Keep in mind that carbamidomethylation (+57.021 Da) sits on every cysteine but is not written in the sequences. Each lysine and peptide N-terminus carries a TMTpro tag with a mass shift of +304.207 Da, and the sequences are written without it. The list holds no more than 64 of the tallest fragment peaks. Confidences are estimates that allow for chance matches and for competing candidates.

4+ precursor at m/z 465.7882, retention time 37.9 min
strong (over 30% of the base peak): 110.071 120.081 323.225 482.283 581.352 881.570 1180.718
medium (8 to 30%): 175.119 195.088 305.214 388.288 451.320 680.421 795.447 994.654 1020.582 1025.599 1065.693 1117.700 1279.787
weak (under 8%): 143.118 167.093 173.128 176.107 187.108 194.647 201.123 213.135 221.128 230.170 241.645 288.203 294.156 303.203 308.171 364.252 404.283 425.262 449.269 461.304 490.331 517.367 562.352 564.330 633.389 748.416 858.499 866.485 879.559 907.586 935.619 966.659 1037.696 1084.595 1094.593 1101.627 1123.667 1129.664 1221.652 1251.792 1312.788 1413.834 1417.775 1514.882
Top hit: KGSLADVVGHLR (confidence 99%)
Molecular formula: C70[13C]14H144N20[15N]4O22
Monoisotopic mass: 1859.1238 Da
Mass error: -0.1 ppm
Intensity explained: 62%
Backbone bonds with an ion: 9 of 11
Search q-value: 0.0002
From protein: Regulating synaptic membrane exocytosis protein 1 (Rims1, Q9JIR4)
Location: 654-665
Precursor neutral mass: 1859.124 Da
Interpreted peaks: y1 +R 175.119, y2 +L 288.203, y3 +H 425.262, y3++ 213.135, y4 +G 482.283, y4++ 241.645, y5 +V 581.352, y6 +V 680.421, y7 +D 795.447, y8 +A 866.485, b3 +KGS 881.570, b4 +L 994.654, b5 +A 1065.693, b6 +D 1180.718, b7 +V 1279.787, y5-NH3 564.330, a4 966.659, a5 1037.696, a7 1251.792, int. GH-CO 167.093, int. SL-CO 173.128, int. GH 195.088, int. SL 201.123, int. VGH 294.156, int. GHL 308.171, immonium H 110.071, cleaved tag 305.214

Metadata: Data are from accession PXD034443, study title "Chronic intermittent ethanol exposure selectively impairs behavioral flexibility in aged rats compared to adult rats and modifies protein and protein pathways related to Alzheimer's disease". The sample analysed here came from Rattus norvegicus. Conditions of this sample: material: hippocampus; time: young adult (8 weeks old at start); tmt mix: ethanol gavage and water gavage rats; fraction: 16. For digestion, trypsin was used. MS used: Q Exactive HF.